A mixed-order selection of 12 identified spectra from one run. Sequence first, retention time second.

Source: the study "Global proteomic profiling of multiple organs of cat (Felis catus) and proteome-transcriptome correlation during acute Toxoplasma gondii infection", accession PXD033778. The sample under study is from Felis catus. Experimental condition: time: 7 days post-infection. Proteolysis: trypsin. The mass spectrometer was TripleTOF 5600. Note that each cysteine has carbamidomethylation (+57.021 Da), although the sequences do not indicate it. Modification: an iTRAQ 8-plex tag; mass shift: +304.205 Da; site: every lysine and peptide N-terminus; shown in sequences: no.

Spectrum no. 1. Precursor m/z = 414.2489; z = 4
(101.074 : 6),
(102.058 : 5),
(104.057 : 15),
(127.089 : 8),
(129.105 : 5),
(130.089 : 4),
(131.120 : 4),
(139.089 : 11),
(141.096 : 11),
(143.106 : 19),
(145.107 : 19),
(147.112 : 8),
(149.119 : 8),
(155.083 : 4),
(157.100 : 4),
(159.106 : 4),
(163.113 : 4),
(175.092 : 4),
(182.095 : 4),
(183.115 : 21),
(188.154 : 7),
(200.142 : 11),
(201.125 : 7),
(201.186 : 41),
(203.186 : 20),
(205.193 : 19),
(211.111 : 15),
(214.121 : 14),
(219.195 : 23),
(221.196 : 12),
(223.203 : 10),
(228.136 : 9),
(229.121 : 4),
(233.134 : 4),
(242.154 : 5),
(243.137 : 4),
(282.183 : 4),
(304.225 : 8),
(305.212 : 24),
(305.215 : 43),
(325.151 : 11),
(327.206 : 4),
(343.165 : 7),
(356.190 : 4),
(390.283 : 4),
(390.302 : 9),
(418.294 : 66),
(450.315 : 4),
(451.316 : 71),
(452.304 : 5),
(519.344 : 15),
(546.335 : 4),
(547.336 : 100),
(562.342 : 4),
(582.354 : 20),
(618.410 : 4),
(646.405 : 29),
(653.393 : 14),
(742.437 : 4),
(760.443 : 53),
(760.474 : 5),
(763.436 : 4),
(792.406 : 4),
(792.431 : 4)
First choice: LEVNLQAMK
Probability: 99%
Explained peaks: 305.212 -> cleaved tag, 356.190 -> int NLQ, 390.302 -> a1, 418.294 -> b1, 451.316 -> y1, 519.344 -> a2, 547.336 -> b2, 582.354 -> y2, 618.410 -> a3, 646.405 -> b3, 653.393 -> y3, 742.437 -> b4-H2O, 760.443 -> b4, 763.436 -> y4-H2O
Elution time: 34.8 minutes

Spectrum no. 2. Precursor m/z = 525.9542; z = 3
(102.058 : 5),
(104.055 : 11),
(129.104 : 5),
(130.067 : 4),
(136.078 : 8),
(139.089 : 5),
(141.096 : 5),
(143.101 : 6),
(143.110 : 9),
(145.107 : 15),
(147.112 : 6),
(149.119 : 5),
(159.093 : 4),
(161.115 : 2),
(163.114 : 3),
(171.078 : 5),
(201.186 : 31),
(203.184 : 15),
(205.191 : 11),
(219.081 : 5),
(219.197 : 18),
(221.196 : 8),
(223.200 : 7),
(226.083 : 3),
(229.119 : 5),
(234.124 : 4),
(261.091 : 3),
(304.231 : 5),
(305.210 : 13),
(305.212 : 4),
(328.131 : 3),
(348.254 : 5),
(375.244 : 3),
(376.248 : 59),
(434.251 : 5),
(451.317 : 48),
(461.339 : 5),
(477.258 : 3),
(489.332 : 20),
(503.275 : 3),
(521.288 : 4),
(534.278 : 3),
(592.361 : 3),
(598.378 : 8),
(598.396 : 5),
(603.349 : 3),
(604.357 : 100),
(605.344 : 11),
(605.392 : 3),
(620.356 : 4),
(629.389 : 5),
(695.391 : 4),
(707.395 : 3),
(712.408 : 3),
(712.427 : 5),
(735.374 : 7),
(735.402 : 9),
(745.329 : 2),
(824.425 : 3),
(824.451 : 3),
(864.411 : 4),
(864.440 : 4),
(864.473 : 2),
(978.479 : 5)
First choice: ALDMENFK
Probability: 99%
Explained peaks: 229.119 -> int LD, 261.091 -> int ME, 305.212 -> cleaved tag, 348.254 -> a1, 376.248 -> b1, 451.317 -> y1, 461.339 -> a2, 489.332 -> b2, 598.378 -> y2, 604.357 -> b3, 712.427 -> y3, 735.402 -> b4, 824.451 -> y4-NH3, 864.440 -> b5, 978.479 -> b6
Elution time: 31.4 minutes

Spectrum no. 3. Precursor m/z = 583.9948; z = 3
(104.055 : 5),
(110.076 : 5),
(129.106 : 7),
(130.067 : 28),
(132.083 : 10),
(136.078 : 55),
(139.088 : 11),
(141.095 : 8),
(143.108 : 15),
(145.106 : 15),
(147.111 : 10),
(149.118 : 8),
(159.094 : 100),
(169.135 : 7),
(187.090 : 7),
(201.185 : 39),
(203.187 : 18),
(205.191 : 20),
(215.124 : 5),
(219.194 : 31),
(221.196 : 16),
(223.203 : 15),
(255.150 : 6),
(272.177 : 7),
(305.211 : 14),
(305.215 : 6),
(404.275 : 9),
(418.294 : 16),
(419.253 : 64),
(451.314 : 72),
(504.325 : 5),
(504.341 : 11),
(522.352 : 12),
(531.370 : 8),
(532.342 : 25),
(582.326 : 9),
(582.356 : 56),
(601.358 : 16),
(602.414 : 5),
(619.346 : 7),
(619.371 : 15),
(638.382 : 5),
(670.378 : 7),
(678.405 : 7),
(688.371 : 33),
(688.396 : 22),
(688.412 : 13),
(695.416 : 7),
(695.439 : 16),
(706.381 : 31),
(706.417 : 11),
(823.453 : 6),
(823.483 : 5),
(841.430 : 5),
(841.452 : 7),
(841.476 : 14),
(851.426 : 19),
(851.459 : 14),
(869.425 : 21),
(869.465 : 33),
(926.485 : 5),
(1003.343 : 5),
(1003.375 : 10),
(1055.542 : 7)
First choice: NLSSYWLMK
Probability: 99%
Explained peaks: 104.055 -> immonium M, 136.078 -> immonium Y, 159.094 -> immonium W, 305.211 -> cleaved tag, 419.253 -> b1, 451.314 -> y1, 504.341 -> a2, 532.342 -> b2, 582.356 -> y2, 601.358 -> b3-H2O, 619.371 -> b3, 678.405 -> y3-NH3, 688.396 -> b4-H2O, 695.439 -> y3, 851.459 -> b5-H2O, 869.465 -> b5, 1055.542 -> b6
Elution time: 40.4 minutes

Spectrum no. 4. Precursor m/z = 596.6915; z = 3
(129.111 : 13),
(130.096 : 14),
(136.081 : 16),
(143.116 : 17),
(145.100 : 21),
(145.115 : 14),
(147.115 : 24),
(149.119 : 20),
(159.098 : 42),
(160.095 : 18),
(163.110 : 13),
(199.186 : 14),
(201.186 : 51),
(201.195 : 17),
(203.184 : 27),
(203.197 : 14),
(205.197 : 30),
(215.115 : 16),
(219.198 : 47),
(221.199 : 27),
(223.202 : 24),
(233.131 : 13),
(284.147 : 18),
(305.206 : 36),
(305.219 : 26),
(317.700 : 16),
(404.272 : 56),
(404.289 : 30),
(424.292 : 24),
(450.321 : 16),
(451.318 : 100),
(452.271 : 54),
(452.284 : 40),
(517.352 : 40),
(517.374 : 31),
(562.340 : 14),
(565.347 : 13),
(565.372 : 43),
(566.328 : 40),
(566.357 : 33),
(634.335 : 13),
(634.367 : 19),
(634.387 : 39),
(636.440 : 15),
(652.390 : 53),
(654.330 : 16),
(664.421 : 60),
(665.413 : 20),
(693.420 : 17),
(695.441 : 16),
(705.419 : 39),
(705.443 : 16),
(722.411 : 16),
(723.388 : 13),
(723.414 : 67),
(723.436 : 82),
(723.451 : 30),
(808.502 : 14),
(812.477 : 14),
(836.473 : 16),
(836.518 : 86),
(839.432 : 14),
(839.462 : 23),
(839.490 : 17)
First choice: FLSAIISSVDK
Probability: 99%
Explained peaks: 424.292 -> a1, 451.318 -> y1, 452.284 -> b1, 565.372 -> b2, 634.387 -> b3-H2O, 652.390 -> b3, 665.413 -> y3, 695.441 -> a4, 705.419 -> b4-H2O, 723.436 -> b4, 836.518 -> b5, 839.490 -> y5
Elution time: 52.0 minutes

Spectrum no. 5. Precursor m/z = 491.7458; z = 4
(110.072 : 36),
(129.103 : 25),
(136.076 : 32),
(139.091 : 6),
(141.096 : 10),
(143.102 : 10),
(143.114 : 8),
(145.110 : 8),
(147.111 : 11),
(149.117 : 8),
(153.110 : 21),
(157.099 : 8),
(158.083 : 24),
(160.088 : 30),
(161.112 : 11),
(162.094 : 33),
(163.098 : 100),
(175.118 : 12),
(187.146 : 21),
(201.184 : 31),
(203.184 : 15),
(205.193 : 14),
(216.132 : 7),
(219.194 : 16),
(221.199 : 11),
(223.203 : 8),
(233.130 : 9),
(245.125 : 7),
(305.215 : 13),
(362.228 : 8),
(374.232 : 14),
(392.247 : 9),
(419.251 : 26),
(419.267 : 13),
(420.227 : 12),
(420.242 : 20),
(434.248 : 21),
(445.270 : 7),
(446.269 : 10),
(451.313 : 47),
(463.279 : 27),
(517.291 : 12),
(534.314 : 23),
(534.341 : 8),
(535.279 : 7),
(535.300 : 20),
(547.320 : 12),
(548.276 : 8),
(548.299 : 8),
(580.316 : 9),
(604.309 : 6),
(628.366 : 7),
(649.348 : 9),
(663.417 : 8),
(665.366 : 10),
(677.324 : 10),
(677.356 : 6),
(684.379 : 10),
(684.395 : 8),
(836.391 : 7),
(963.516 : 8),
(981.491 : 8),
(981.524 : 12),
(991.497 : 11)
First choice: SAAMLGNSEDHTALSR
Probability: 99%
Explained peaks: 110.072 -> immonium H, 175.118 -> y1, 245.125 -> y2-NH3, 305.215 -> cleaved tag, 392.247 -> b1, 445.270 -> b2-H2O, 446.269 -> y4, 463.279 -> b2, 534.314 -> b3, 547.320 -> y5, 665.366 -> b4, 684.379 -> y6
Elution time: 22.9 minutes

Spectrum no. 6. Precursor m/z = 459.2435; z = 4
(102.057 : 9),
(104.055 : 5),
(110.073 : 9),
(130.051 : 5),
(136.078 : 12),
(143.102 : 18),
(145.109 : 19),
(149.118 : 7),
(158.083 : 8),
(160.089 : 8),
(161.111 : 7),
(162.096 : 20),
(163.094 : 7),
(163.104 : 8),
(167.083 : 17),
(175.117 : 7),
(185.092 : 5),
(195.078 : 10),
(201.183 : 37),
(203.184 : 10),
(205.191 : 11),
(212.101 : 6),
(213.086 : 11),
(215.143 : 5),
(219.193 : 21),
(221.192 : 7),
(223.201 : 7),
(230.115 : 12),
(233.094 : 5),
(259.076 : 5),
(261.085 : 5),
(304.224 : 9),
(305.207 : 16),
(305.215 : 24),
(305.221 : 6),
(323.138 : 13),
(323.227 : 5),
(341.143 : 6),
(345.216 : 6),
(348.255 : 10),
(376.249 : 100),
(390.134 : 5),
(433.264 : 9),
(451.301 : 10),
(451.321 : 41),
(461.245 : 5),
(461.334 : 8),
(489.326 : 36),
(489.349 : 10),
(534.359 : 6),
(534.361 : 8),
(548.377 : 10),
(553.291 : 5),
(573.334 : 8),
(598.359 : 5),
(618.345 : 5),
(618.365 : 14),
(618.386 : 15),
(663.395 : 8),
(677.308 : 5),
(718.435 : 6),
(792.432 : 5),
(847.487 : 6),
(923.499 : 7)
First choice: ALETQMEEM(+15.99)K
Probability: 90%
Lower-ranked matches: ALETQM(+15.99)EEMK - 10%
The peaks do not settle the modification site.
Explained peaks for the leading candidate: 102.057 -> immonium E, 104.055 -> immonium M, 305.215 -> cleaved tag, 348.255 -> a1, 376.249 -> b1, 390.134 -> int MEE, 451.321 -> y1, 461.334 -> a2, 489.326 -> b2, 534.359 -> y2-CH4SO, 598.359 -> y2, 618.386 -> b3, 847.487 -> b5
Elution time: 25.1 minutes

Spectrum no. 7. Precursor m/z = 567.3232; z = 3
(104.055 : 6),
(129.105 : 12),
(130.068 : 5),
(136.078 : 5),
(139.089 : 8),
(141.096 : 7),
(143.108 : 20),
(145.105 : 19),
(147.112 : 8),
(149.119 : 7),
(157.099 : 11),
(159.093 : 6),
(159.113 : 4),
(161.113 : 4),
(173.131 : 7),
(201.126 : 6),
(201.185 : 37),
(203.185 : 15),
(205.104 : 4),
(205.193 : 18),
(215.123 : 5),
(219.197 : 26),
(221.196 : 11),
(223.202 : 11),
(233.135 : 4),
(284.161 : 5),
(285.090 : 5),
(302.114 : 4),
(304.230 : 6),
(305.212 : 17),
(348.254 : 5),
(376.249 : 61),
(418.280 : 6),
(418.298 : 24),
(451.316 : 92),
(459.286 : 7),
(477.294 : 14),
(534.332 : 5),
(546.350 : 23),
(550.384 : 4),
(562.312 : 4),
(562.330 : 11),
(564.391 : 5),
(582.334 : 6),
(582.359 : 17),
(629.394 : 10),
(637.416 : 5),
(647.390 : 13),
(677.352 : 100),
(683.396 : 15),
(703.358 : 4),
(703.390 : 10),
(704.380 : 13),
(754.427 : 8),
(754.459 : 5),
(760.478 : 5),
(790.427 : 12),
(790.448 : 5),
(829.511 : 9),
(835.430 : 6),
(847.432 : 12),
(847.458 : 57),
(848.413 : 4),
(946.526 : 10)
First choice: AWDIGVATMK
Probability: 99%
Explained peaks: 104.055 -> immonium M, 159.093 -> immonium W, 302.114 -> int WD, 305.212 -> cleaved tag, 348.254 -> a1, 376.249 -> b1, 451.316 -> y1, 534.332 -> a2, 562.330 -> b2, 582.359 -> y2, 677.352 -> b3, 683.396 -> y3, 790.448 -> b4, 847.458 -> b5, 946.526 -> b6
Elution time: 36.2 minutes

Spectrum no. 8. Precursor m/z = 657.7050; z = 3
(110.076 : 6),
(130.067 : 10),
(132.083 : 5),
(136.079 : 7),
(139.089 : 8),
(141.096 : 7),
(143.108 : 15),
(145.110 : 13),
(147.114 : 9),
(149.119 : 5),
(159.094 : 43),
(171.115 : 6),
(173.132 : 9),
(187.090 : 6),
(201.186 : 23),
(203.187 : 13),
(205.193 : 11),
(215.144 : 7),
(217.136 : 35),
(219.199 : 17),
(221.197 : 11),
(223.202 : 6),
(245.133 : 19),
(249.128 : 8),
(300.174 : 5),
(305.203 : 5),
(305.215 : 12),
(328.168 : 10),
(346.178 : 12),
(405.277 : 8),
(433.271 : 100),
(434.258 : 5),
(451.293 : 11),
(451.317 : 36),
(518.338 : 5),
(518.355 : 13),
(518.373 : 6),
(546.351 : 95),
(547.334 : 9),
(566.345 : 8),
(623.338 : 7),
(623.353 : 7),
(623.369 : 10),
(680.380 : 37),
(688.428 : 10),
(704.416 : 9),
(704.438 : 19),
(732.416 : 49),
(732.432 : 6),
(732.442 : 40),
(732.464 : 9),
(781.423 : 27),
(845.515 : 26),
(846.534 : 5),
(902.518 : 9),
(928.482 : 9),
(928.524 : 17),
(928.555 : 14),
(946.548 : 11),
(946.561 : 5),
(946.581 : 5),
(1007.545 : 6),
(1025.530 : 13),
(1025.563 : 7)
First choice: QLWITPFTGGDK
Probability: 99%
Explained peaks: 159.094 -> immonium W, 405.277 -> a1, 433.271 -> b1, 451.317 -> y1, 518.355 -> a2, 546.351 -> b2, 566.345 -> y2, 623.369 -> y3, 680.380 -> y4, 704.438 -> a3, 732.432 -> b3, 781.423 -> y5, 845.515 -> b4, 928.555 -> b5-H2O, 946.561 -> b5, 1007.545 -> y7-H2O, 1025.563 -> y7
Elution time: 42.8 minutes

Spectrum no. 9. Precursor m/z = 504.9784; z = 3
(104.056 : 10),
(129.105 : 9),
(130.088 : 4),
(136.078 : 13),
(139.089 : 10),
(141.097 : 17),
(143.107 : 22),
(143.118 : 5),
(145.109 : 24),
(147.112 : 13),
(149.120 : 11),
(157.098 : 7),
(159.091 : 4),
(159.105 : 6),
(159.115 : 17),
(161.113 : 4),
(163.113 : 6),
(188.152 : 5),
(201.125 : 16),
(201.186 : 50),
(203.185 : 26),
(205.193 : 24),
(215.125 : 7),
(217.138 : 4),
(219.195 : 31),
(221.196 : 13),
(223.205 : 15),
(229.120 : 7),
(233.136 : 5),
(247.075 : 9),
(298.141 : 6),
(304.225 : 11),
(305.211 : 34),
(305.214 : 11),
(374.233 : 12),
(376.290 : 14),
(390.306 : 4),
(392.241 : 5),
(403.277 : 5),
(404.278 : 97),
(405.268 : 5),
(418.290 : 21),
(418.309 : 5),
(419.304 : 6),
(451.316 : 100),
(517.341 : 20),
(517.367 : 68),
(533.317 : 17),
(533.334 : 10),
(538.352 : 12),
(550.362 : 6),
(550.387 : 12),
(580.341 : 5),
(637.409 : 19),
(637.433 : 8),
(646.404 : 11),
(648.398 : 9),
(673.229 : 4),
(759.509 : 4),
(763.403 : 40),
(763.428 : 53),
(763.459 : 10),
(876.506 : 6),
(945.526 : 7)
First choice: VLMDISVK
Probability: 99%
Explained peaks: 305.211 -> cleaved tag, 376.290 -> a1, 404.278 -> b1, 451.316 -> y1, 517.367 -> b2, 550.387 -> y2, 637.409 -> y3, 648.398 -> b3, 763.428 -> b4, 876.506 -> b5, 945.526 -> b6-H2O
Elution time: 37.4 minutes

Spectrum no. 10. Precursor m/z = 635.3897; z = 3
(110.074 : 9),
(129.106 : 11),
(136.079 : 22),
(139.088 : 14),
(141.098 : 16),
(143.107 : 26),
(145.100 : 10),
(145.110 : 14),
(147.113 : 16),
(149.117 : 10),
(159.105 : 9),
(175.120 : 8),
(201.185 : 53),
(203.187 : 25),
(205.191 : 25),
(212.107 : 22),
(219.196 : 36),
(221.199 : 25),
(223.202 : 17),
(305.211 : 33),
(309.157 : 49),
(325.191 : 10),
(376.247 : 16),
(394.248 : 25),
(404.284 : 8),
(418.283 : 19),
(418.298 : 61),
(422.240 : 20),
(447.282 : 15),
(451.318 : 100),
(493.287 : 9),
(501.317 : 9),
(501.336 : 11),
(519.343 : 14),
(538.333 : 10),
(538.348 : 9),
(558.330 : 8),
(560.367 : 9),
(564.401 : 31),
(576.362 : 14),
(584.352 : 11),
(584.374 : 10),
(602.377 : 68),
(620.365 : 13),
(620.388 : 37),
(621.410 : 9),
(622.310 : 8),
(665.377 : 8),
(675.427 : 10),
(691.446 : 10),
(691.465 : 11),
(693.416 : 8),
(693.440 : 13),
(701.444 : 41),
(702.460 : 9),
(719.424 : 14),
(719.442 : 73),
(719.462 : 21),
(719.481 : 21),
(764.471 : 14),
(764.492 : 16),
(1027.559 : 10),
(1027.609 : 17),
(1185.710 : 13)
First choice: LTTVPPNIAELK
Probability: 99%
Explained peaks: 305.211 -> cleaved tag, 309.157 -> int PPN, 418.298 -> b1, 422.240 -> int PPNI, 451.318 -> y1, 501.336 -> b2-H2O, 519.343 -> b2, 564.401 -> y2, 584.352 -> y8-H2O++, 602.377 -> b3-H2O, 620.388 -> b3, 675.427 -> y3-H2O, 691.465 -> a4, 693.416 -> y10++, 693.440 -> y3, 701.444 -> b4-H2O, 719.462 -> b4, 764.492 -> y4, 1027.609 -> b7, 1185.710 -> y8
Elution time: 37.3 minutes

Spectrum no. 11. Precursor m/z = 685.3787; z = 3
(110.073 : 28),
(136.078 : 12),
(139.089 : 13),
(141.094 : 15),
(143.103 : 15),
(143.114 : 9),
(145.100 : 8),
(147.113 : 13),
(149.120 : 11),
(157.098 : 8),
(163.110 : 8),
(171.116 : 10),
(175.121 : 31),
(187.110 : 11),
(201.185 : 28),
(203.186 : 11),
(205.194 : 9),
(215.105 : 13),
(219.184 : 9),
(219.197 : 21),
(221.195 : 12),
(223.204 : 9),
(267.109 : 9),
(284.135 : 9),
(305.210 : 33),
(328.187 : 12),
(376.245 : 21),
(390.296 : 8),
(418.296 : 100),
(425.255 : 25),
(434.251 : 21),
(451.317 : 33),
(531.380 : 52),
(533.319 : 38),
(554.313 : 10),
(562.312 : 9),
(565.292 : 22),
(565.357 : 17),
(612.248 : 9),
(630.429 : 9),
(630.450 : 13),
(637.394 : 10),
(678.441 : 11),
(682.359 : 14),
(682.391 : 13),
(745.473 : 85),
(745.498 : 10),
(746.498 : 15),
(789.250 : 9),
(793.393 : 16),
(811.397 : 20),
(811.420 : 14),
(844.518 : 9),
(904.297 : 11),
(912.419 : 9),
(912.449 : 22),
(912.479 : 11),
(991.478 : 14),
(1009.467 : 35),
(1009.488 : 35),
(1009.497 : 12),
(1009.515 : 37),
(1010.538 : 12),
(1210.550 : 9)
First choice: ILVDVSNPTEQEHLR
Probability: 90%
Explained peaks: 110.073 -> immonium H, 175.121 -> y1, 267.109 -> int EH, 305.210 -> cleaved tag, 328.187 -> int LVD, 390.296 -> a1, 418.296 -> b1, 425.255 -> y3, 531.380 -> b2, 554.313 -> y4, 630.450 -> b3, 682.359 -> y5, 745.473 -> b4, 793.393 -> y6-H2O, 811.397 -> y6, 912.449 -> y7, 991.478 -> y8-H2O, 1009.515 -> y8
Elution time: 31.8 minutes

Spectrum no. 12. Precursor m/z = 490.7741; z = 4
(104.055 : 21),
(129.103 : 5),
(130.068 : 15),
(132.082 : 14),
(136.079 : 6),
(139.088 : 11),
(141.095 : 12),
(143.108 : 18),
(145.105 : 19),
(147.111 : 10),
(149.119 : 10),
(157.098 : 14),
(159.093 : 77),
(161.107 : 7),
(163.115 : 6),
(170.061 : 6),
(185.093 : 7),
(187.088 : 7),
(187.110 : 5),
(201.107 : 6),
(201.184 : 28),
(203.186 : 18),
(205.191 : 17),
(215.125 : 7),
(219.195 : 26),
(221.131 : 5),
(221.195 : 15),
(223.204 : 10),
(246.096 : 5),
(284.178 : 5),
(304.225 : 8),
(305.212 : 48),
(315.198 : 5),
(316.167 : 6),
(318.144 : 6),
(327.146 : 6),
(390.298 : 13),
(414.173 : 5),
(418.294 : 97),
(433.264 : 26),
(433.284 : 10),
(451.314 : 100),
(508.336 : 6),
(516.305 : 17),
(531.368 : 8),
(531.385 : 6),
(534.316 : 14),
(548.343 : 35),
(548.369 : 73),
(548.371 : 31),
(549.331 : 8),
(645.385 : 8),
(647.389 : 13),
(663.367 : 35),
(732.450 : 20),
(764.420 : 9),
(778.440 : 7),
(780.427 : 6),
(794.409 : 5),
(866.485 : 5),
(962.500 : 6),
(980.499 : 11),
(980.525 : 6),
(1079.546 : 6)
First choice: IMNTFSVMPSPK
Probability: 99%
Explained peaks: 305.212 -> cleaved tag, 318.144 -> int SVM, 390.298 -> a1, 418.294 -> b1, 451.314 -> y1, 548.371 -> y2, 549.331 -> b2, 663.367 -> b3, 732.450 -> y4, 764.420 -> b4, 980.499 -> b6-H2O
Elution time: 40.8 minutes